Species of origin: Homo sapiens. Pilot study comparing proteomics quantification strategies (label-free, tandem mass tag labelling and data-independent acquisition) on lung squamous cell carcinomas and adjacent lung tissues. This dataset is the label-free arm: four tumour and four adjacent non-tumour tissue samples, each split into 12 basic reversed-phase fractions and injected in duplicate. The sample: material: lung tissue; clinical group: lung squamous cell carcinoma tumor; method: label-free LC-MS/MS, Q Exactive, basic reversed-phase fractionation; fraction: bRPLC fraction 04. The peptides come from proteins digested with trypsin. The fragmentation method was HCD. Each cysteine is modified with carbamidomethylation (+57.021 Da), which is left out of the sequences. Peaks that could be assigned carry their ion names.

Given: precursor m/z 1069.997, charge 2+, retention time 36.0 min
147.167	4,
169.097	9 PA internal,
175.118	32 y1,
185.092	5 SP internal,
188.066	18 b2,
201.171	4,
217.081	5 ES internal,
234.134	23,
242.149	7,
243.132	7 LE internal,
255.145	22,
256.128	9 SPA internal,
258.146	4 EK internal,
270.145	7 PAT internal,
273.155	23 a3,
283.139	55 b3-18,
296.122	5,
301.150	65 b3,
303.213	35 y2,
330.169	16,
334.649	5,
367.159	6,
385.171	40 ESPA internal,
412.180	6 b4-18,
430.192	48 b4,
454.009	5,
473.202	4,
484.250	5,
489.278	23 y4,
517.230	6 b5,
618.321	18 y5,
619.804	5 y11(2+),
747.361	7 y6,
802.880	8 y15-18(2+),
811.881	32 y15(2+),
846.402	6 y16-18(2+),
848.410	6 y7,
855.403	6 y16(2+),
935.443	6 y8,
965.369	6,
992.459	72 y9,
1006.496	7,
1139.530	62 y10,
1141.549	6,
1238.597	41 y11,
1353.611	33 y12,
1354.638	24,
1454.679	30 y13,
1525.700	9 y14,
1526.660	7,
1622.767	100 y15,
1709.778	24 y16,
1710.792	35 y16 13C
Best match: [Carbamyl]-GSLESPATDVFGSTEEGEKR
Probability correct: 0.99
Cleavages seen: 17 of 19 | Measured neutral mass: 2137.979 Da